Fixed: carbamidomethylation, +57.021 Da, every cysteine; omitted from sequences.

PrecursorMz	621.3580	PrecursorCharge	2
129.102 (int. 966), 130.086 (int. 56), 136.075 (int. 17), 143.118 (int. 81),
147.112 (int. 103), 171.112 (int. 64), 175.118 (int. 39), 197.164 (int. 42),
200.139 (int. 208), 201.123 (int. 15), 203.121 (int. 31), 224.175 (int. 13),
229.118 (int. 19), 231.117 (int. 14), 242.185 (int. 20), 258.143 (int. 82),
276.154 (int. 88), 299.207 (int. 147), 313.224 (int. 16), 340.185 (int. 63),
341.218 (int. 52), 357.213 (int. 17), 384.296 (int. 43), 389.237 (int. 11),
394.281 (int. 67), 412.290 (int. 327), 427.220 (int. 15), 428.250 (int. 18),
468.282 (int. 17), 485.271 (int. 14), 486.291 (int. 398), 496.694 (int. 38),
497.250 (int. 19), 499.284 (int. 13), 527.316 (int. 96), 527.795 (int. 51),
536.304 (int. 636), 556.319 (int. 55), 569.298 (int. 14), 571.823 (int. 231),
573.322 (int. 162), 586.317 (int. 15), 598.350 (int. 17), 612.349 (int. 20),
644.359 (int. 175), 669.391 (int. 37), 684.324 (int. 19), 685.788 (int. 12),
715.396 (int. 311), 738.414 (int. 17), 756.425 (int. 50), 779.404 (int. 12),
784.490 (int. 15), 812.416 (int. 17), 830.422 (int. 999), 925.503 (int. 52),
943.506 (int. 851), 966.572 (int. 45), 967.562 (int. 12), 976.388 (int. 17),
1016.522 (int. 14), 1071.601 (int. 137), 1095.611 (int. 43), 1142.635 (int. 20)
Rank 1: VAKIDAASPLEK, confident, 99%
Theoretical neutral mass: 1240.7027 Da
Residues whose order the peaks leave open: none
Matched peaks: 147.112 -> y1; 276.154 -> y2; 389.237 -> y3; 486.291 -> y4; 573.322 -> y5; 644.359 -> y6; 715.396 -> y7; 830.422 -> y8; 943.506 -> y9; 1071.601 -> y10; 536.304 -> y10^2; 1142.635 -> y11; 571.823 -> y11^2; 171.112 -> b2; 299.207 -> b3; 412.290 -> b4; 527.316 -> b5; 598.350 -> b6; 669.391 -> b7; 756.425 -> b8; 129.102 -> y1-H2O; 130.086 -> y1-NH3; 258.143 -> y2-H2O; 468.282 -> y4-H2O; 812.416 -> y8-H2O; 925.503 -> y9-H2O; 527.795 -> y10-NH3^2; 394.281 -> b4-H2O; 738.414 -> b8-H2O; 143.118 -> a2; 384.296 -> a4; 612.349 -> precursor-H2O^2; 200.139 -> AK internal; 201.123 -> ID-CO internal; 229.118 -> ID internal; 242.185 -> KI internal; 313.224 -> AKI internal; 340.185 -> PLE internal; 357.213 -> KID internal; 427.220 -> SPLE internal; 428.250 -> AKID internal

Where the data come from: The sample was prepared from Homo sapiens. These are HCD spectra.